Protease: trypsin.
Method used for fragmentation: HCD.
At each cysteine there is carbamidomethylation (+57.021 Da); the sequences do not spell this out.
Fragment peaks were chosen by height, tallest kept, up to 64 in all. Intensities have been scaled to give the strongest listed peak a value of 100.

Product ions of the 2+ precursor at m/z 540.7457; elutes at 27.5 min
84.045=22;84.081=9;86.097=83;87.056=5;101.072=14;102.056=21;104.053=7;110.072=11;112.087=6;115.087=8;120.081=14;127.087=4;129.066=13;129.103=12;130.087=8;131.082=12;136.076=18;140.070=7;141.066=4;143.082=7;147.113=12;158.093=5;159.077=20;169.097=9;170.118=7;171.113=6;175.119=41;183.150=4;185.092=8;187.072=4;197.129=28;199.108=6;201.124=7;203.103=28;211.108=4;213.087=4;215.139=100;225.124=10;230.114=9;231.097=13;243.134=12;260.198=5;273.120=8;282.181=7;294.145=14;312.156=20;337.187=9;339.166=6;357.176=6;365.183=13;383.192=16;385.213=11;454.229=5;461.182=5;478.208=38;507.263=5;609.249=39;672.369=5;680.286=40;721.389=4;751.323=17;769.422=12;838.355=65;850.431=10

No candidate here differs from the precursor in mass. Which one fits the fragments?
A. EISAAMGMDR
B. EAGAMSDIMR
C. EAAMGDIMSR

A fits best. Ion types: b and y; matched: 7 for A, 1 for B and 1 for C.

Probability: 99%
Peak assignments: Imm-E-H2O at 84.045, Imm-L/I at 86.097, a1 at 102.056, Imm-M at 104.053, Imm-R-NH3 at 112.087, internal-AA-CO at 115.087, internal-SA-CO at 131.082, internal-SA-H2O at 141.066, internal-AA at 143.082, y1-NH3 at 158.093, internal-SA at 159.077, y1 at 175.119, internal-IS at 201.124, a2 at 215.139, b2-H2O at 225.124, internal-SAA at 230.114, b2 at 243.134, y2-NH3 at 273.120, b3-H2O at 312.156, b4-H2O at 383.192, b5-H2O at 454.229, y4-NH3 at 461.182, y4 at 478.208, y5 at 609.249, y6 at 680.286, y7 at 751.323, y8 at 838.355